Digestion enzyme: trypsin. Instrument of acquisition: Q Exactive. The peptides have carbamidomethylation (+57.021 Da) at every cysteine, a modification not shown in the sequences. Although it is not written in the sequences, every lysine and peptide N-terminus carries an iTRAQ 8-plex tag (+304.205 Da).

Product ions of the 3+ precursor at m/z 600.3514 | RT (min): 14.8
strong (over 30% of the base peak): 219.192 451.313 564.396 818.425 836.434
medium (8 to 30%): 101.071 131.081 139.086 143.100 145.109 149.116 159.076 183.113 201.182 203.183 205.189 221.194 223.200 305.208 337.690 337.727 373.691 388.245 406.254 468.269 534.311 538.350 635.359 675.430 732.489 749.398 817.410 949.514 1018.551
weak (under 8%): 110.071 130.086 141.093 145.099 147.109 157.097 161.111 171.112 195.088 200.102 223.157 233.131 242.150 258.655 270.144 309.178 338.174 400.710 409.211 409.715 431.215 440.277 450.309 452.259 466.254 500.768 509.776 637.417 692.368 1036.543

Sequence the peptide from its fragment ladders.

The neutral mass of the precursor (m/z 600.3514, 3+) is 1798.032 Da.

b ions read from the N-terminal end; the starting point is a proton (1.007):
b1 406.254: +405.247 = T with the terminal +304.21
b2 534.311: +128.057 = Q
b3 635.359: +101.048 = T
b? 749.398: +114.039 = a gap consistent with N, or G + G
b? 836.434: +87.036 = S
b? 949.514: +113.080 = L/I
b? 1036.543: +87.029 = S
Going from the last b ion to the whole peptide (MH+ minus water): 744.49 = a stretch of undetermined residues

These singly charged ions give only part of the sequence: TQT(114.039 Da)SLS(744.49 Da). I and L are not distinguished.

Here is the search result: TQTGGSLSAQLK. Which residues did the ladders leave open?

114.039: GG, 114.043 by calculation
744.49: AQLK[+304.2054], 744.480 by calculation
Total: 1798.041 Da calculated, 1798.032 Da from the precursor.

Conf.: high
Fragment matches:
y1 451.313
y2 564.396
b6-H2O 818.425
b6 836.434
b2 534.311
b5 749.398
intact tag 305.208
b3 635.359
imm Q 101.071
b1 406.254
y3-NH3 675.430
b7 949.514
b8 1036.543